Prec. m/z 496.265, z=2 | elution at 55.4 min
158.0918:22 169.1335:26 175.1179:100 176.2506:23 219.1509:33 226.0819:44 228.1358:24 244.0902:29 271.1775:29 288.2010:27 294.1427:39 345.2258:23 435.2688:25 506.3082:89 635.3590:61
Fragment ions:
175.1179 → y1
288.2010 → y2
435.2688 → y3
506.3082 → y4
635.3590 → y5
244.0902 → b2
158.0918 → y1-NH3
271.1775 → y2-NH3
226.0819 → b2-H2O
Candidates, best first:
  ENLEAFLR: 99%
Mods: none
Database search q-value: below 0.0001
Residues the ladder does not order: E1-N2

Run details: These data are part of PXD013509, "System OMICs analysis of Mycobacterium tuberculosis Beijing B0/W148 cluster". The sample derives from Mycobacterium tuberculosis. The sample: material: cells; medium: Middlebrook 7H9 with OADC; extract: whole-cell lysate, in-gel trypsin digest. Protease used: trypsin. MS used: Q Exactive.